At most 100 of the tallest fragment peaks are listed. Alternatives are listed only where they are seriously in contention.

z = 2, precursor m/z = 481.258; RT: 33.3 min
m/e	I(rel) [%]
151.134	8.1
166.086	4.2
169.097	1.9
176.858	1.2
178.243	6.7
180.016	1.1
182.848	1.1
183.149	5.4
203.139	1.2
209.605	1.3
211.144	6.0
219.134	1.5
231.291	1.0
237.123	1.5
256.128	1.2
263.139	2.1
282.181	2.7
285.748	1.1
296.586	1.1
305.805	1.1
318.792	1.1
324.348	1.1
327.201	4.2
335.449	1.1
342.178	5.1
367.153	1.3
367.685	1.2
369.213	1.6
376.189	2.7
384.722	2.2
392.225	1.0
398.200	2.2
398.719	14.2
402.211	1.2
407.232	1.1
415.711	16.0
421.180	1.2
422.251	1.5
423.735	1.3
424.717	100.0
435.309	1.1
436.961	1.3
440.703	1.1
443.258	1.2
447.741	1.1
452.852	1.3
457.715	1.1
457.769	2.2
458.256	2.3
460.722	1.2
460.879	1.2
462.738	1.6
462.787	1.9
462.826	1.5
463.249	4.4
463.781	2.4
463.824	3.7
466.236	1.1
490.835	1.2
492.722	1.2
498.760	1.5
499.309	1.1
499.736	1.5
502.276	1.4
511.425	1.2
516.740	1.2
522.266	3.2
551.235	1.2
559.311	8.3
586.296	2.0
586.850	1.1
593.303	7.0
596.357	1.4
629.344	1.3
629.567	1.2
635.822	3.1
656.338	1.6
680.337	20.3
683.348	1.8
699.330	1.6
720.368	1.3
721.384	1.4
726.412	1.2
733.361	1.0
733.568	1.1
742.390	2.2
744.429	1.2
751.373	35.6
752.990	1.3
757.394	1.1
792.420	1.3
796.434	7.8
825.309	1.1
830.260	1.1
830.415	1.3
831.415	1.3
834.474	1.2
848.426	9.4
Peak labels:
y1: 166.086
y2: 237.123
y4: 522.266
y5: 593.303
y6: 680.337
y7: 751.373
y7^2: 376.189
y8: 848.426
y8^2: 424.717
b2: 211.144
b3: 282.181
b4: 369.213
b6: 596.357
b8: 796.434
b8^2: 398.719
y7-H2O: 733.361
y8-H2O: 830.415
y8-H2O^2: 415.711
a2: 183.149
int(PA): 169.097
int(PAS): 256.128
y8-H2O M+1: 831.415
First choice: LPASAREAF, probability 0.99
Modified residues: none; Calculated mass: 960.5029 Da; Explained intensity: 64%; Bonds covered: 8 of 8; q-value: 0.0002; Protein match: Carbohydrate sulfotransferase 12 (CHST12, Q9NRB3)

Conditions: Origin (species): Homo sapiens. HLA class I immunoaffinity purification with pan-HLA antibody W6/32 from CD34-enriched progenitor cells; peptides separated on 25 cm PepMap nano-LC column, 90 min gradient, Orbitrap Fusion Lumos, data-dependent top-speed CID, m/z 400–650. Conditions of this sample: material: CD34-enriched hematopoietic progenitor cells from mobilized blood; clinical group: benign (no hematological malignancy); extract: HLA class I peptides (W6/32 immunoaffinity); method: nano-LC-MS/MS, Orbitrap Fusion Lumos, CID, positive. A protease was not used on the sample before the peptides were measured. Fragmentation: CID.